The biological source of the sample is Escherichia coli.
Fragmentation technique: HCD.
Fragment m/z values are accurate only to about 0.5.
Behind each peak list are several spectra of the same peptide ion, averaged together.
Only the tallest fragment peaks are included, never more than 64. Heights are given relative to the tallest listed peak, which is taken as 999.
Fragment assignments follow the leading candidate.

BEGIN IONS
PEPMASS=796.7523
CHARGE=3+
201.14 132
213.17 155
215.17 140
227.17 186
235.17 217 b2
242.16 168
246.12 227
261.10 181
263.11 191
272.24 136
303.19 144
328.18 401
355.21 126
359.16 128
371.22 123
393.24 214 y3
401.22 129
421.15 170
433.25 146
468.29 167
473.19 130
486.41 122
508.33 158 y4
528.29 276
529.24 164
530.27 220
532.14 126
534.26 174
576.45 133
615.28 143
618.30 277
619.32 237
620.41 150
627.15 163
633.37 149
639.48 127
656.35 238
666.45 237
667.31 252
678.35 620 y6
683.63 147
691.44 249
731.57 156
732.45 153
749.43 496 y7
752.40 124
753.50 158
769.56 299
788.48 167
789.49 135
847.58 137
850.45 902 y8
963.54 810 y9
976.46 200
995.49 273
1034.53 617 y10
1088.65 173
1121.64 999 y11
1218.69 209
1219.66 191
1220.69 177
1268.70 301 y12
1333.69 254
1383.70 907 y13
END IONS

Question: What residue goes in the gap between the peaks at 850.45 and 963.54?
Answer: Between the peaks lies a gap of 113.09, matching leucine or isoleucine (L/I), for which the residue mass is 113.08.

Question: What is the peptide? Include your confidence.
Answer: L[Label:13C(6)]DTLESKLVDFSALTAGLDMSR [secure]

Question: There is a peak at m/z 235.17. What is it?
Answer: That's b2 at m/z 235.17, in other words the first 2 residues (LD), charge 1+.

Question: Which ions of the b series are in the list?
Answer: b2.

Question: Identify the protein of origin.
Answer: Nicotinate phosphoribosyltransferase (pncB, P18133), residues 147 to 168.